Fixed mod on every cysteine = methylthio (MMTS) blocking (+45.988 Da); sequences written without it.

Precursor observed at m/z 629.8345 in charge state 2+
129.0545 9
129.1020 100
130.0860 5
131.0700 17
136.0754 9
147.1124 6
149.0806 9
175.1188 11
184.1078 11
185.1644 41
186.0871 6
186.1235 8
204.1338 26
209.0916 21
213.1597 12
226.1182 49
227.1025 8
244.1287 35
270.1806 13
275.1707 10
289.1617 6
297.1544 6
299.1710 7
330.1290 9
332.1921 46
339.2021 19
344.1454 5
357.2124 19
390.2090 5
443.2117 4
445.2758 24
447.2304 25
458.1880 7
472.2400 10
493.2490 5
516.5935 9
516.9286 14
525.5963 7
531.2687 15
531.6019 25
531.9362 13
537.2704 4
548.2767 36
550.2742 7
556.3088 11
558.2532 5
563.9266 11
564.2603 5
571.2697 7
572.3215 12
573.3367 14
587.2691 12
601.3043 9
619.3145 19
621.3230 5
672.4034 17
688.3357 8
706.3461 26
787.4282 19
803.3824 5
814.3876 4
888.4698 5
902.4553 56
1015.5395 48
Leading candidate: DKLDDVQIGAGK, probability 99%
Error: -1.6 ppm
Matched intensity: 58%
Bond coverage: 11 of 11
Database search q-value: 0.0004
Termini: one end was not made by the enzyme
Order not shown by the fragments: none
Ion assignments:
mz,ion
129.1020,y(1)-H2O
902.4553,y(9)
226.1182,b(2)-H2O
1015.5395,y(10)
332.1921,y(4)
244.1287,b(2)
204.1338,y(2)
445.2758,y(5)
787.4282,y(8)
357.2124,b(3)
339.2021,b(3)-H2O
672.4034,y(7)
573.3367,y(6)
587.2691,b(5)
572.3215,y(11)++
556.3088,y(6)-NH3
275.1707,y(3)
472.2400,b(4)
330.1290,internal-DDV
186.1235,y(2)-H2O
227.1025,b(2)-NH3
299.1710,internal-QIG
458.1880,internal-DDVQ
147.1124,y(1)
186.0871,internal-GAG
344.1454,internal-LDD
621.3230,parent-NH3++
130.0860,y(1)-NH3
814.3876,b(7)
443.2117,internal-LDDV

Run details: Sample species: Marchantia polymorpha. Digestion: trypsin. The measurements used Orbitrap Exploris 480 as the mass spectrometer and HCD for fragmentation.